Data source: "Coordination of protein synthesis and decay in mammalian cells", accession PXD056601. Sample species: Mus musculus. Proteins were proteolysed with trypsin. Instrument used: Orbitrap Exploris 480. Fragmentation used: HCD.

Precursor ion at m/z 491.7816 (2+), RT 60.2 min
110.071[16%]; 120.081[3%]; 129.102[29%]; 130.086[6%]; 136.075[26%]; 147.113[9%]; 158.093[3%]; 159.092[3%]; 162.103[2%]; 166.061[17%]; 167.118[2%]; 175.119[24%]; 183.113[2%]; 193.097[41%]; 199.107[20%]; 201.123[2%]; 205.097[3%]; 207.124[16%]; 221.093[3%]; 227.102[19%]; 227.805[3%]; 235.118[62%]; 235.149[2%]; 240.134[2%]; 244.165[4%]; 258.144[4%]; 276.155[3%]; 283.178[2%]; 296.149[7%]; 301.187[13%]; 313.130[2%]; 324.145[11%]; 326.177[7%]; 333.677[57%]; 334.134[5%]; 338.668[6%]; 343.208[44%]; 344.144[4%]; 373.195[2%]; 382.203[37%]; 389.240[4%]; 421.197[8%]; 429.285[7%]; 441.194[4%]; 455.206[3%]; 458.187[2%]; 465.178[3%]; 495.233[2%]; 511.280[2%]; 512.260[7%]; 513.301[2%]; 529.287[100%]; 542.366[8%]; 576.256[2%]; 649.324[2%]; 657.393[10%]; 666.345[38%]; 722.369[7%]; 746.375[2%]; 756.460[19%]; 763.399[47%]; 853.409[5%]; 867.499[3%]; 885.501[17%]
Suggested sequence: PEVDIKGPK, high, 99%
Mods: none | Monoisotopic mass: 981.5495 Da | Mass error: -0.9 ppm | Explained intensity: 21% | Bond coverage: 8 of 8 | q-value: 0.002 | Source protein: AHNAK nucleoprotein (Ahnak, E9Q616) | Taxon: Mus musculus
Fragment assignments:
| m/z | ion |
|---|---|
| 129.102 | y1-H2O |
| 130.086 | y1-NH3 |
| 147.113 | y1 |
| 199.107 | a2 |
| 227.102 | b2 |
| 244.165 | y2 |
| 283.178 | y3-H2O |
| 301.187 | y3 |
| 429.285 | y4 |
| 441.194 | b4 |
| 542.366 | y5 |
| 657.393 | y6 |
| 722.369 | b7-NH3 |
| 756.460 | y7 |
| 867.499 | y8-H2O |
| 885.501 | y8 |